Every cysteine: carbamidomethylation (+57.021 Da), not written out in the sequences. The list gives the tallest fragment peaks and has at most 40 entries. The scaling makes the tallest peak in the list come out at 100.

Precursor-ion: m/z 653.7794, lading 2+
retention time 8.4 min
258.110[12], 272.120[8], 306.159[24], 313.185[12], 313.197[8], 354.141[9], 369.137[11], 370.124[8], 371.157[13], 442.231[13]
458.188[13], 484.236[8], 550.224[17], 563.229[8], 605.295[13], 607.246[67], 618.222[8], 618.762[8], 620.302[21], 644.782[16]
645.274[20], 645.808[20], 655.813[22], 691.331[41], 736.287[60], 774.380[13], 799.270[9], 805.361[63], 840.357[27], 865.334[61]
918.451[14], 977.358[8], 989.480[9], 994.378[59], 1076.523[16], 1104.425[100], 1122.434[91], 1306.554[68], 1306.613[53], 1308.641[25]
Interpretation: AIQEEEGEDMR
Confidence in the match: very strong
Modified residues: none
Bonds covered: 7 of 10
From protein: Uncharacterized protein YMR206W (YMR206W, Q03695)
Taxon: Saccharomyces cerevisiae
Measured neutral mass: 1305.544 Da
Residues the ladder does not order: A1-I2, E8-D9, M10-R11
Labelled peaks:
1104.425	y9-H2O
1122.434	y9
1306.554	p
607.246	y5
865.334	y7
736.287	y6
994.378	y8
306.159	y2
645.274	p-NH3^2
550.224	y4
644.782	p-H2O^2
442.231	b4
258.110	QE internal
313.185	b3
977.358	y8-NH3

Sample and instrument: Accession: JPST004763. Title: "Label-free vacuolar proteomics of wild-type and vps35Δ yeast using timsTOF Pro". Sample from Saccharomyces cerevisiae. Recorded for this sample: strain: BY4741; material: isolated vacuoles; genotype: vps35 deletion; time: stationary phase. Protease: trypsin. Tandem mass spectra were obtained on timsTOF Pro.